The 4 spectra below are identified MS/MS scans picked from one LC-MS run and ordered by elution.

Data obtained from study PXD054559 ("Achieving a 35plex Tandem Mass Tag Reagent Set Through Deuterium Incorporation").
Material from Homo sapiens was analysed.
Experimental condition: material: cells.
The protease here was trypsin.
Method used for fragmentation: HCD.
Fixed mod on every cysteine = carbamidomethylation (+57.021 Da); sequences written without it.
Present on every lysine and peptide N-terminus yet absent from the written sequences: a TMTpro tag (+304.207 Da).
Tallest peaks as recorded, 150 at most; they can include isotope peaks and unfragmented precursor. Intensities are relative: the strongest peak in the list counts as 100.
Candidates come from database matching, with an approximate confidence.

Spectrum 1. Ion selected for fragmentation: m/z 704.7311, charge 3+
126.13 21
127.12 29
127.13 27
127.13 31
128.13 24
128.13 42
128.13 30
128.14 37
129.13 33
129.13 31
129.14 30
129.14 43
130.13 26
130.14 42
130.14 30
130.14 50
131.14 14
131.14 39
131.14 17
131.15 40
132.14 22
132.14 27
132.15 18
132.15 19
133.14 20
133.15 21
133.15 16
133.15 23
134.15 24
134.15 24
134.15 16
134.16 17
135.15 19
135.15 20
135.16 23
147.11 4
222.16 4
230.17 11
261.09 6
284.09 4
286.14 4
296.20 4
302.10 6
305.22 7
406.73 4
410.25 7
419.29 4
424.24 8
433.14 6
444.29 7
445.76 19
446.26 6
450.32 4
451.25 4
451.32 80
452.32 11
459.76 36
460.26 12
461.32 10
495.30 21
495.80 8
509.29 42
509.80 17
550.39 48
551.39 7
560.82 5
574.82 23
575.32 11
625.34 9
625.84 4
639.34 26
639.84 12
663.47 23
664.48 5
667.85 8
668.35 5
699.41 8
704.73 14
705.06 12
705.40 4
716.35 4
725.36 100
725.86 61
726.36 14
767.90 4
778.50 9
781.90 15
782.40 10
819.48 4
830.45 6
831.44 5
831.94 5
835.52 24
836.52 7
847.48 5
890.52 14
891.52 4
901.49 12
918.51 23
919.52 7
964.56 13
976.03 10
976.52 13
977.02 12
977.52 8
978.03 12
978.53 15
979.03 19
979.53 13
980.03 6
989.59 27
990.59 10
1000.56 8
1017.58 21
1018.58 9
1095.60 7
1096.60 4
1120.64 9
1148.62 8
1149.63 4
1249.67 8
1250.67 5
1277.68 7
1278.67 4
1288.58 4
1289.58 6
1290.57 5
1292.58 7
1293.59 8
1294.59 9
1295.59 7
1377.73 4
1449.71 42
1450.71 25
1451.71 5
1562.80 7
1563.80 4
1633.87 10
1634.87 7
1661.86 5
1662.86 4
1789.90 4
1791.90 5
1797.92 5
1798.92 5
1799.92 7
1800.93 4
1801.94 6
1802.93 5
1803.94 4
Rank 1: RPASMAVMEGDLVK, probability 0.99
Mods: only the fixed ones
Calculated monoisotopic mass: 2111.1728 Da
Labelled peaks: b11²⁺ at 725.36 | y1 at 451.32 | b11²⁺ isotope at 725.86 | reporter ion at 130.14 | y2 at 550.39 | reporter ion at 129.14 | reporter ion at 128.13 | b11 at 1449.71 | b7²⁺ at 509.29 | reporter ion at 130.14 | reporter ion at 131.15 | reporter ion at 131.14 | reporter ion at 128.14 | b6²⁺ at 459.76 | reporter ion at 129.13 | reporter ion at 129.13 | reporter ion at 127.13 | reporter ion at 130.14 | reporter ion at 129.14 | reporter ion at 128.13 | reporter ion at 127.12 | reporter ion at 127.13 | reporter ion at 132.14 | a7 at 989.59 | reporter ion at 130.13 | b9²⁺ at 639.34 | b11 isotope at 1450.71 | reporter ion at 134.15 | reporter ion at 134.15 | y5 at 835.52 | reporter ion at 128.13 | y3 at 663.47 | b8²⁺ at 574.82 | b6 at 918.51 | reporter ion at 135.16 | reporter ion at 133.15 | reporter ion at 132.14 | reporter ion at 133.15 | b7 at 1017.58 | reporter ion at 126.13 | reporter ion at 135.15 | reporter ion at 133.14 | reporter ion at 132.15 | reporter ion at 135.15 | reporter ion at 132.15 | reporter ion at 134.16 | reporter ion at 131.14 | b7²⁺ isotope at 509.80 | reporter ion at 134.15 | reporter ion at 133.15 | b12²⁺ at 781.90 | reporter ion at 131.14 | b11²⁺ 2nd isotope at 726.36 | precursor³⁺ at 704.73 | a6 at 890.52 | y6 at 964.56 | b6²⁺ isotope at 460.26 | b9²⁺ isotope at 639.84 | b6-NH3 at 901.49 | precursor³⁺ isotope at 705.06 | b8²⁺ isotope at 575.32 | y1 isotope at 452.32 | b12²⁺ isotope at 782.40 | a7 isotope at 990.59 | b1 at 461.32 | y13-H2O at 1633.87 | b7 isotope at 1018.58 | y4 at 778.50 | b8 at 1148.62 | b10²⁺ at 667.85 | b7-NH3 at 1000.56 | b4-NH3 at 699.41 | a9 at 1249.67 | b5²⁺ at 424.24 | b9 at 1277.68 | y7 at 1095.60 | y5 isotope at 836.52 | intact tag at 305.22 | y2 isotope at 551.39 | y13-H2O isotope at 1634.87 | b6 isotope at 919.52 | b12 at 1562.80 | int MEGD at 433.14 | b5-NH3 at 830.45 | int EGD at 302.10 | int ME at 261.09 | b11 2nd isotope at 1451.71 | b13 at 1661.86 | b10²⁺ isotope at 668.35 | y3 isotope at 664.48 | b5 at 847.48 | b13²⁺ at 831.44 | a9 isotope at 1250.67 | b13²⁺ isotope at 831.94 | b6-NH3²⁺ at 451.25 | precursor³⁺ 2nd isotope at 705.40 | b13 isotope at 1662.86 | a6 isotope at 891.52 | b12 isotope at 1563.80 | a5 at 819.48 | int GDL at 286.14 | b11-H2O²⁺ at 716.35 | b9 isotope at 1278.67 | y7 isotope at 1096.60 | b8 isotope at 1149.63 | int EGD-H2O at 284.09

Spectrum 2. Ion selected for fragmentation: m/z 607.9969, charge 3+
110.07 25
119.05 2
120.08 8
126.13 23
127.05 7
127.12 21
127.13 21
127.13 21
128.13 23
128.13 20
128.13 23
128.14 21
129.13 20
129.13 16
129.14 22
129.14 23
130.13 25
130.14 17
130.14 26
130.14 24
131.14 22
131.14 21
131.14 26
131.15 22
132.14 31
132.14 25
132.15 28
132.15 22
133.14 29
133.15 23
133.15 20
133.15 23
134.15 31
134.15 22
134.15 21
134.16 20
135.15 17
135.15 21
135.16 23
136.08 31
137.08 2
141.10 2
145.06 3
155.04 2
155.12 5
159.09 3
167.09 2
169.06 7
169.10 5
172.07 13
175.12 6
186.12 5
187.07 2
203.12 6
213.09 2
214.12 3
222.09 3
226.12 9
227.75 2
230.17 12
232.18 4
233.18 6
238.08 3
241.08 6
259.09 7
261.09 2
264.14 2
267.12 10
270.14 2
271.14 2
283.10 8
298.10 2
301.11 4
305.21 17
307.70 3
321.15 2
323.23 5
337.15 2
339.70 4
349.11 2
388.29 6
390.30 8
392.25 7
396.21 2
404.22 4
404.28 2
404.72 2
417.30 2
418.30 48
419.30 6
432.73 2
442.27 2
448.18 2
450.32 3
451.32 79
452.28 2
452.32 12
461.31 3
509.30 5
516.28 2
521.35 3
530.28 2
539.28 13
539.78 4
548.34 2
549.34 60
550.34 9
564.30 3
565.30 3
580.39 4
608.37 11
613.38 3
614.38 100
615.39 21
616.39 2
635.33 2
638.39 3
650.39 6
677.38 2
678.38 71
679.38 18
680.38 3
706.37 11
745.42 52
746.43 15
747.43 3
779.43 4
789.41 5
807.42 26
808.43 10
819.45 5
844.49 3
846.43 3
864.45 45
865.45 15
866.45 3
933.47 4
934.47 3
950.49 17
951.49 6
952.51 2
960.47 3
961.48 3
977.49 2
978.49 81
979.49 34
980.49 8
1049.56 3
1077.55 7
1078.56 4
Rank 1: LMEEGNVMYK, probability 0.99
Mods: only the fixed ones
Calculated monoisotopic mass: 1820.9662 Da
Labelled peaks: y2 at 614.38 | b6 at 978.49 | y1 at 451.32 | b3 at 678.38 | b2 at 549.34 | y3 at 745.42 | b1 at 418.30 | b5 at 864.45 | b6 isotope at 979.49 | reporter ion at 134.15 | reporter ion at 132.14 | imm. Y at 136.08 | reporter ion at 133.14 | reporter ion at 132.15 | reporter ion at 130.14 | reporter ion at 131.14 | b4 at 807.42 | reporter ion at 132.14 | reporter ion at 130.13 | reporter ion at 130.14 | reporter ion at 128.13 | reporter ion at 126.13 | reporter ion at 133.15 | reporter ion at 129.14 | reporter ion at 133.15 | reporter ion at 135.16 | reporter ion at 128.13 | reporter ion at 132.15 | reporter ion at 131.15 | reporter ion at 134.15 | reporter ion at 131.14 | reporter ion at 129.14 | reporter ion at 127.13 | reporter ion at 134.15 | reporter ion at 135.15 | reporter ion at 127.12 | reporter ion at 128.14 | y2 isotope at 615.39 | reporter ion at 131.14 | reporter ion at 127.13 | reporter ion at 133.15 | reporter ion at 134.16 | reporter ion at 129.13 | reporter ion at 128.13 | b3 isotope at 679.38 | reporter ion at 130.14 | a6 at 950.49 | intact tag at 305.21 | reporter ion at 135.15 | reporter ion at 129.13 | b5 isotope at 865.45 | y3 isotope at 746.43 | int GN at 172.07 | y1 isotope at 452.32 | b4 isotope at 808.43 | b2 isotope at 550.34 | a1 at 390.30 | b6 2nd isotope at 980.49 | int EGN-H2O at 283.10 | b7 at 1077.55 | int EG-H2O at 169.06 | int EE at 259.09 | a3 at 650.39 | a6 isotope at 951.49 | int EE-H2O at 241.08 | b1 isotope at 419.30 | int NV-CO at 186.12 | b4-H2O at 789.41 | b7 isotope at 1078.56 | int EGN at 301.11 | a4 at 779.43 | b6-H2O isotope at 961.48 | a7 at 1049.56 | y4 at 844.49 | b3 2nd isotope at 680.38 | b6-H2O at 960.47 | y2²⁺ at 307.70 | b5 2nd isotope at 866.45 | b5-H2O at 846.43 | y3 2nd isotope at 747.43 | a2 at 521.35 | int NV at 214.12 | int GNV at 271.14 | int ME at 261.09 | imm. Y isotope at 137.08 | y2 2nd isotope at 616.39 | int EG at 187.07

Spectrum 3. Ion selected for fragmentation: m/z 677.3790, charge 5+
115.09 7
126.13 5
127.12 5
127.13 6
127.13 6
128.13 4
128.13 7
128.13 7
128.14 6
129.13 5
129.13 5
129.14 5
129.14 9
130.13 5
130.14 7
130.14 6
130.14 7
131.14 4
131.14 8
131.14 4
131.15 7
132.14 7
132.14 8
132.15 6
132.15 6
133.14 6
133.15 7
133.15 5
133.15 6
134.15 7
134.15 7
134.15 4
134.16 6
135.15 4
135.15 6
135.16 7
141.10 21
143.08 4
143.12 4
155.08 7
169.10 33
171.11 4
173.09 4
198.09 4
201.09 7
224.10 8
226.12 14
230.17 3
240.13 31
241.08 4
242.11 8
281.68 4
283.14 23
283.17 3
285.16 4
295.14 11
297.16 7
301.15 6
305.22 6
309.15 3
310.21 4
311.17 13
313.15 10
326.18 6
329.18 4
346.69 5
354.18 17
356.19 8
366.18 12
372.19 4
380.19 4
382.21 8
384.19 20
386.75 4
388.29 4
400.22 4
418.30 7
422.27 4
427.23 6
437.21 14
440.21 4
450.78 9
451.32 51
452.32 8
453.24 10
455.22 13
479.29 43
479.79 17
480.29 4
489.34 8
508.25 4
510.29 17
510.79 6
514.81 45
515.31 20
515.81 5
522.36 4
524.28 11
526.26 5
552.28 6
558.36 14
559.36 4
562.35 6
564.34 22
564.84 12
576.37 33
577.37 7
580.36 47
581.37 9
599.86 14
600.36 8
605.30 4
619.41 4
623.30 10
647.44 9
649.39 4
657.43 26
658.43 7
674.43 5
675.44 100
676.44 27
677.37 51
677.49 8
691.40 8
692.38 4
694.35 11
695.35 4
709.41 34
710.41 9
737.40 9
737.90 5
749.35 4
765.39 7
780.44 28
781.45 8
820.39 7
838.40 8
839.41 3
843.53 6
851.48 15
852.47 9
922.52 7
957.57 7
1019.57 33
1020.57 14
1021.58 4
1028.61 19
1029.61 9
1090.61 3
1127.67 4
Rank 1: LASVPAGGAVAVSAAPGSAAPAAGSAPAAAEEK, probability 0.90
Mods: only the fixed ones
Calculated monoisotopic mass: 3381.8389 Da
Labelled peaks: b4 at 675.44 | precursor⁵⁺ at 677.37 | y1 at 451.32 | y2 at 580.36 | y3 at 709.41 | int PA at 169.10 | y7 at 1019.57 | b3 at 576.37 | int AAP at 240.13 | y4 at 780.44 | b4 isotope at 676.44 | b4-H2O at 657.43 | int PAGG at 283.14 | int PA-CO at 141.10 | int PGSAA at 384.19 | b9 at 1028.61 | y7²⁺ at 510.29 | int PAGGA at 354.18 | y5 at 851.48 | b3-H2O at 558.36 | y7 isotope at 1020.57 | int PAG at 226.12 | int PAAGSA at 455.22 | int AAPA at 311.17 | int APGS at 313.15 | y6-NH3²⁺ at 453.24 | b9 isotope at 1029.61 | y2 isotope at 581.37 | a4 at 647.44 | y3 isotope at 710.41 | y13²⁺ at 737.40 | reporter ion at 129.14 | y3-H2O at 691.40 | b2 at 489.34 | int PGS at 242.11 | y4 isotope at 781.45 | reporter ion at 131.14 | reporter ion at 132.14 | y1 isotope at 452.32 | y4-NH3²⁺ at 382.21 | int PGS-H2O at 224.10 | reporter ion at 130.14 | b3 isotope at 577.37 | b4-H2O isotope at 658.43 | reporter ion at 134.15 | reporter ion at 133.15 | int AAPG at 297.16 | b1 at 418.30 | reporter ion at 131.15 | reporter ion at 128.13 | reporter ion at 128.13 | reporter ion at 130.14 | int AA-CO at 115.09 | int PG at 155.08 | y6 at 922.52 | b8 at 957.57 | reporter ion at 134.15 | reporter ion at 132.14 | reporter ion at 135.16 | int AE at 201.09 | reporter ion at 132.15 | reporter ion at 132.15 | reporter ion at 128.14 | reporter ion at 127.13 | reporter ion at 133.15 | y2-H2O at 562.35 | b6 at 843.53 | y7²⁺ isotope at 510.79 | reporter ion at 134.16 | reporter ion at 133.14 | reporter ion at 135.15 | intact tag at 305.22 | reporter ion at 127.13 | reporter ion at 130.14 | reporter ion at 130.13 | reporter ion at 126.13 | reporter ion at 129.13 | reporter ion at 127.12 | reporter ion at 129.13 | y13²⁺ isotope at 737.90 | reporter ion at 133.15 | reporter ion at 129.14 | int AE-CO at 173.09 | b10 at 1127.67 | reporter ion at 131.14 | int AV at 171.11 | reporter ion at 135.15 | int AA at 143.08 | int AVSA at 329.18 | reporter ion at 134.15 | reporter ion at 131.14 | reporter ion at 128.13 | y2-H2O²⁺ at 281.68 | y3-NH3 at 692.38 | int AV-CO at 143.12 | int PAAAE at 440.21 | int GGAV at 285.16 | b3-H2O isotope at 559.36 | y7 2nd isotope at 1021.58 | y8 at 1090.61

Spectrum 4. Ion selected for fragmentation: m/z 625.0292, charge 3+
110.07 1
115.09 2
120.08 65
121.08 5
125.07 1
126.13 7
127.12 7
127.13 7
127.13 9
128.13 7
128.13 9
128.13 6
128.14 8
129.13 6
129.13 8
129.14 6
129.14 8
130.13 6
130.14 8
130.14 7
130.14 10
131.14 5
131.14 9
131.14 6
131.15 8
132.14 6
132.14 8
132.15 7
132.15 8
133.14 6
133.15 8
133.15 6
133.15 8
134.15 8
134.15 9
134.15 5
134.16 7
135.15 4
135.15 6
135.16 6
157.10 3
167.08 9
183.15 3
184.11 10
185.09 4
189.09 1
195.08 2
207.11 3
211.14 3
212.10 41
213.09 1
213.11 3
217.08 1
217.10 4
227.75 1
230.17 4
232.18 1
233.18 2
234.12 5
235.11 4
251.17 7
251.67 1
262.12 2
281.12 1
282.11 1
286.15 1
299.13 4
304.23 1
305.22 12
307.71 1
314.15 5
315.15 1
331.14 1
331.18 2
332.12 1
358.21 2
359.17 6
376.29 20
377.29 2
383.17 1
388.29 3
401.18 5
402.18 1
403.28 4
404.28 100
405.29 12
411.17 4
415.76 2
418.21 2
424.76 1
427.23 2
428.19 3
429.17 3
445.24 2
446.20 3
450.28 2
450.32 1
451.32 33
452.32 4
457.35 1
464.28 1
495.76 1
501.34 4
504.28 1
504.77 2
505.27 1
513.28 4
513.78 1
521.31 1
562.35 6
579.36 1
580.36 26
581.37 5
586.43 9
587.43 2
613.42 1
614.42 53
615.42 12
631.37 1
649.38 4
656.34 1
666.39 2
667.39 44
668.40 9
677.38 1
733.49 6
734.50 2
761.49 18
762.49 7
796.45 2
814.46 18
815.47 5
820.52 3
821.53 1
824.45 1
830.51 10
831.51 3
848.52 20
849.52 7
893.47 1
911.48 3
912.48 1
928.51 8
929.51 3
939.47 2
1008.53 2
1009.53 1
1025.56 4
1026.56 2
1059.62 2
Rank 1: VPLFSPNFSEK, probability 0.99
Mods: only the fixed ones
Calculated monoisotopic mass: 1872.0642 Da
Labelled peaks: b1 at 404.28 | imm. F at 120.08 | b3 at 614.42 | y3 at 667.39 | int PN at 212.10 | y1 at 451.32 | y2 at 580.36 | a1 at 376.29 | b5 at 848.52 | b4 at 761.49 | y4 at 814.46 | intact tag at 305.22 | b3 isotope at 615.42 | b1 isotope at 405.29 | reporter ion at 130.14 | b5-H2O at 830.51 | int PN-CO at 184.11 | reporter ion at 134.15 | y3 isotope at 668.40 | reporter ion at 128.13 | reporter ion at 131.14 | int SP-H2O at 167.08 | reporter ion at 127.13 | a3 at 586.43 | reporter ion at 130.14 | reporter ion at 132.14 | reporter ion at 133.15 | reporter ion at 133.15 | reporter ion at 129.14 | reporter ion at 132.15 | reporter ion at 134.15 | y5 at 928.51 | reporter ion at 129.13 | reporter ion at 131.15 | reporter ion at 128.14 | reporter ion at 127.12 | reporter ion at 132.15 | b5 isotope at 849.52 | reporter ion at 134.16 | reporter ion at 127.13 | reporter ion at 130.14 | reporter ion at 126.13 | reporter ion at 128.13 | b4 isotope at 762.49 | reporter ion at 133.14 | reporter ion at 130.13 | reporter ion at 135.15 | reporter ion at 129.13 | reporter ion at 129.14 | reporter ion at 135.16 | int PNF at 359.17 | a4 at 733.49 | reporter ion at 131.14 | reporter ion at 128.13 | reporter ion at 133.15 | y2-H2O at 562.35 | reporter ion at 132.14 | y4 isotope at 815.47 | int NF-CO at 234.12 | reporter ion at 134.15 | y2 isotope at 581.37 | reporter ion at 131.14 | imm. F isotope at 121.08 | y6²⁺ at 513.28 | reporter ion at 135.15 | y6 at 1025.56 | int FS-H2O at 217.10 | y1 isotope at 452.32 | int FS at 235.11 | b2 at 501.34 | y3-H2O at 649.38 | int SP at 185.09 | int SPN at 299.13 | int PN isotope at 213.11 | int FS-CO at 207.11 | int PL at 211.14 | y5-NH3 at 911.48 | int PL-CO at 183.15 | y5 isotope at 929.51 | int SP-CO at 157.10 | b5-H2O isotope at 831.51 | a5 at 820.52 | int FSPN at 446.20 | y4-H2O at 796.45 | int PLFS at 445.24 | int NF at 262.12 | a4 isotope at 734.50 | a1 isotope at 377.29 | y6-NH3 at 1008.53 | a3 isotope at 587.43 | b7 at 1059.62 | y6-NH3²⁺ at 504.77 | y6 isotope at 1026.56 | int PLF at 358.21 | int SE-CO at 189.09 | y6²⁺ isotope at 513.78 | y5-NH3 isotope at 912.48 | y6-NH3 isotope at 1009.53 | int SE at 217.08 | int PLFSPN at 656.34 | int SPN-H2O at 281.12 | y6-NH3²⁺ isotope at 505.27 | a5 isotope at 821.53 | y6-H2O²⁺ at 504.28